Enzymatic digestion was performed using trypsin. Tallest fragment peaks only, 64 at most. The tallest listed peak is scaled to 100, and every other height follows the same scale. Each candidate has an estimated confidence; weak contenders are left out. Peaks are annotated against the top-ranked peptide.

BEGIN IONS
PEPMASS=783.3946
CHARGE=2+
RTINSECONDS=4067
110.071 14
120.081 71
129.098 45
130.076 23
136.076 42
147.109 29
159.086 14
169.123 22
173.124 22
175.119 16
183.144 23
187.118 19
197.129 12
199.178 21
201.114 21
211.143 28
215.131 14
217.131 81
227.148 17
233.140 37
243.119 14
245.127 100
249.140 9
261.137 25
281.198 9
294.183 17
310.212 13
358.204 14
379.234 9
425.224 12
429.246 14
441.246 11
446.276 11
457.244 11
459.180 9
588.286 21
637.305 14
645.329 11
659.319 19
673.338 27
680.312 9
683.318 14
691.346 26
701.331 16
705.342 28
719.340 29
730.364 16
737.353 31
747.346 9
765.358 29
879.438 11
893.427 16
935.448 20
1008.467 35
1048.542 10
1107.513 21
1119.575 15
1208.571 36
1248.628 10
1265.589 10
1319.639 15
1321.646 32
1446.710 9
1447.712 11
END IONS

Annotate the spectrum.
y2 at 294.183 | y3 at 425.224 | y4 at 588.286 | y5 at 659.319 | y6 at 730.364 | y7 at 893.427 | y8 at 1008.467 | y9 at 1107.513 | y10 at 1208.571 | y11 at 1321.646 | b2 at 245.127 | b4-H2O at 441.246 | a2 at 217.131 | immonium F at 120.081 | immonium Y at 136.076

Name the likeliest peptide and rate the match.
PFITVDYAAYMFK, probability 0.90

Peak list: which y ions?
y2, y3, y4, y5, y6, y7, y8, y9, y10 and y11.

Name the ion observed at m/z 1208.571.
The peak at m/z 1208.571 comes from y10, that is, the last 10 residues (TVDYAAYMFK), charge 1+.

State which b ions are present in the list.
b2.

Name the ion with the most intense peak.
Ion: b2. m/z: 245.127. Corresponds to the first 2 residues (PF), charge 1+.